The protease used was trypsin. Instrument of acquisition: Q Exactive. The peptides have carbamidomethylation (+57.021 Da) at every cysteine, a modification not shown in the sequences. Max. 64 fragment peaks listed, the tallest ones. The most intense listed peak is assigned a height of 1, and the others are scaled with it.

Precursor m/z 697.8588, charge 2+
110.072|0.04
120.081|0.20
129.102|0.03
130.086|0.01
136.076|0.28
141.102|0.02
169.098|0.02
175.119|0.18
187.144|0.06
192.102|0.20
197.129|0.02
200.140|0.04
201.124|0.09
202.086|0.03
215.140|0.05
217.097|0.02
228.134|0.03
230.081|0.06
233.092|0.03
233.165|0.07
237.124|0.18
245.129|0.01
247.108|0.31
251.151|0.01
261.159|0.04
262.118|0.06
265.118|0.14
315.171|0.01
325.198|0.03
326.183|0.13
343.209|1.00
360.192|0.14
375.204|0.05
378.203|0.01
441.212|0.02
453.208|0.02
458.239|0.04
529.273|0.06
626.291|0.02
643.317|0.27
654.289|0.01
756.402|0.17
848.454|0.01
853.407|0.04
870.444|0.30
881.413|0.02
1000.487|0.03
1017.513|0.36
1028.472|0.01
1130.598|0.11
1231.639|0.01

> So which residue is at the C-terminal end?
The residue is arginine (R).

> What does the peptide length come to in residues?
Its length is 12 residues.

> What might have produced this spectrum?
YTLFNINADPAR (99%)

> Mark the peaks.
y3 = 343.21 | y9 = 1017.51 | b2-H2O = 247.11 | y8 = 870.44 | imm Y = 136.08 | y6 = 643.32 | imm F = 120.08 | a2 = 237.12 | y1 = 175.12 | y7 = 756.40 | b3-H2O = 360.19 | b2 = 265.12 | y3-NH3 = 326.18 | y10 = 1130.60 | int(LF-CO) = 233.17 | int(TL-CO) = 187.14 | int(FN) = 262.12 | y5 = 529.27 | int(LFN) = 375.20 | int(TL) = 215.14 | int(NI-CO) = 200.14 | y4 = 458.24 | int(LF) = 261.16 | int(NI) = 228.13 | y3-H2O = 325.20 | y9-NH3 = 1000.49 | int(PA) = 169.10 | int(PA-CO) = 141.10 | y6-NH3 = 626.29 | int(TL-H2O) = 197.13 | y4-NH3 = 441.21 | y11 = 1231.64 | b3 = 378.20